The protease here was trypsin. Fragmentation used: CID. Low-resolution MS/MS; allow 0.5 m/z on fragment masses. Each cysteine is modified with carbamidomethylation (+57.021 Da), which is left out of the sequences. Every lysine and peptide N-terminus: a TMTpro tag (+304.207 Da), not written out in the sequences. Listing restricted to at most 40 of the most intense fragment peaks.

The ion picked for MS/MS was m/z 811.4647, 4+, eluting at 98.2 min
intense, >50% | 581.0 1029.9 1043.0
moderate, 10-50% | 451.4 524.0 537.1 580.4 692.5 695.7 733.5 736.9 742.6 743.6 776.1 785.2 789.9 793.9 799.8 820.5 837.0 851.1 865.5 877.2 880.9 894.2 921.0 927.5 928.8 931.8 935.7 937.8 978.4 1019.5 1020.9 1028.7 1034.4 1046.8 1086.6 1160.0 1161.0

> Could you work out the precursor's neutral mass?
Neutral mass: 3241.830 Da; formula: (m/z − 1.00728) × 4.

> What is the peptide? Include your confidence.
  RDEELVLPINSSLSVTLHQDQLK [confident]

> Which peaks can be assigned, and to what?
y1 = 451.4, b6²⁺ = 524.0, y6²⁺ = 537.1, b7²⁺ = 580.4, y3 = 692.5, y16³⁺ = 695.7, y17³⁺ or b10-H2O²⁺ = 733.5, b10²⁺ = 742.6, y11²⁺ = 793.9, y12²⁺ = 837.0, b13-H2O²⁺ = 877.2, y13²⁺ = 880.9, b21³⁺ = 894.2, b22³⁺ = 931.8, y5 = 935.7, y14²⁺ = 937.8, b6-H2O = 1028.7, b16²⁺ = 1029.9, y16²⁺ = 1043.0, b6 = 1046.8, b17²⁺ = 1086.6